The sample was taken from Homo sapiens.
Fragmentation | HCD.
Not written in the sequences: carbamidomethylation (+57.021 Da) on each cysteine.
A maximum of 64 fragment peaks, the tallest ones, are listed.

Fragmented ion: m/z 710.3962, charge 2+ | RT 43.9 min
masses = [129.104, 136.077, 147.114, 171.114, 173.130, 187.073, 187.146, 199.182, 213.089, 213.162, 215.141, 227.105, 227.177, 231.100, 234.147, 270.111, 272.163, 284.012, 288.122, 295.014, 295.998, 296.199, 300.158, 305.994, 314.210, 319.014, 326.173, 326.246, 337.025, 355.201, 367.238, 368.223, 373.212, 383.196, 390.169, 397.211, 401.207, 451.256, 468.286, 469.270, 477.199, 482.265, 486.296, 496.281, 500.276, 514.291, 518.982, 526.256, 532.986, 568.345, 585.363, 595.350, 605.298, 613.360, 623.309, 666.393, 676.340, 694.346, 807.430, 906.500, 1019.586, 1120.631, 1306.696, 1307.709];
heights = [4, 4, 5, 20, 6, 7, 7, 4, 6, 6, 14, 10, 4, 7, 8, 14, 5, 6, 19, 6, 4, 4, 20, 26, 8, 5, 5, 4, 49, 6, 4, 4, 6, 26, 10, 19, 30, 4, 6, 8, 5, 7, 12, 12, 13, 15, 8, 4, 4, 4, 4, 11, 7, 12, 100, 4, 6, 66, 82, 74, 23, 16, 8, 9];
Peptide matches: {"IGETLVLAPEYSK": "secure, 99%"}
Mods: none; Theoretical neutral mass: 1418.7657 Da; Precursor mass error: +8.6 ppm; Share of listed intensity explained: 80%; Species: Homo sapiens; Neutral mass: 1418.778 Da
Peak assignments: y1 (147.114), y2 (234.147), y3 (397.211), y4 (526.256), y5 (623.309), y6 (694.346), y7 (807.430), y8 (906.500), y9 (1019.586), y10 (1120.631), y12 (1306.696), b2 (171.114), b3 (300.158), b4 (401.207), b5 (514.291), b6 (613.360), y1-H2O (129.104), y5-H2O (605.298), y6-H2O (676.340), b4-H2O (383.196), b5-H2O (496.281), b6-H2O (595.350), a3 (272.163), a4 (373.212), a5 (486.296), a6 (585.363), internal-GE (187.073), internal-TL-CO (187.146), internal-ET-H2O (213.089), internal-LV (213.162), internal-TL (215.141), internal-PE (227.105), internal-ET (231.100), internal-GET-H2O (270.111), internal-GET (288.122), internal-TLV-H2O (296.199), internal-TLV (314.210), internal-LVL (326.246), internal-PEY (390.169), internal-PEYS (477.199), Imm-Y (136.077), y12 isotope (1307.709)